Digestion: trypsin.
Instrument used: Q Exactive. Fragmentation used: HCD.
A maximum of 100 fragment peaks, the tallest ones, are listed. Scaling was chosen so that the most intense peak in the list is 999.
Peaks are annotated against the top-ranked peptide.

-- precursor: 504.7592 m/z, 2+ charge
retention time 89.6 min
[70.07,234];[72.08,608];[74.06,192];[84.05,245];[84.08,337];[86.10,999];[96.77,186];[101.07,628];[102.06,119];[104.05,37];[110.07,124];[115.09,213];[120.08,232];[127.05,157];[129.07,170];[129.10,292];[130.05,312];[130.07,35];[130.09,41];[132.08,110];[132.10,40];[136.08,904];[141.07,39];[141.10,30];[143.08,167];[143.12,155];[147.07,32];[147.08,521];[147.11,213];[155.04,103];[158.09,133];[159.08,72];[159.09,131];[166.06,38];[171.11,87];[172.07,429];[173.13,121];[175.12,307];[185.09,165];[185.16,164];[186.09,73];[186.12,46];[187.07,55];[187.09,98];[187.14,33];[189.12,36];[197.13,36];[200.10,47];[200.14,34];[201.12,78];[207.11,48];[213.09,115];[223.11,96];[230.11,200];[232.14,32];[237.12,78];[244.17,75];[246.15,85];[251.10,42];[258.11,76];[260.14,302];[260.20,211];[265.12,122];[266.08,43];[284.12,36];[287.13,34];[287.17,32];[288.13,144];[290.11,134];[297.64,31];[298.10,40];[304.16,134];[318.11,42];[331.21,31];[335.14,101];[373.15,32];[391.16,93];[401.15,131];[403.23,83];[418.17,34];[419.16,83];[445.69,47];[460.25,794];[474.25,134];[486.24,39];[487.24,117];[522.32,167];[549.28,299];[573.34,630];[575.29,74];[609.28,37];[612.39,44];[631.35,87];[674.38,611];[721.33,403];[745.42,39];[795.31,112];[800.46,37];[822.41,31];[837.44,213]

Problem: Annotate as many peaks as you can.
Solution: y2 +RE 304.16, y3 +V 403.23, y4 +G 460.25, y5 +L 573.34, y5^2 287.17, y6 +T 674.38, y7 +Y 837.44, b2 +GN 172.07, b3 +Y 335.14, y1-H2O 130.05, y2-NH3 287.13, b2-NH3 155.04, b3-NH3 318.11, b4-H2O 418.17, b4-NH3 419.16, imm V 72.08, imm T 74.06, imm E-H2O 84.05, imm L/I 86.10, imm E 102.06, imm Y 136.08

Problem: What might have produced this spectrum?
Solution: {"GNYTLGVRE": "very high, 99%"}

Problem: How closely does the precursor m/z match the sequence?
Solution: Theoretical m/z = 504.7591, thus error = +0.2 ppm.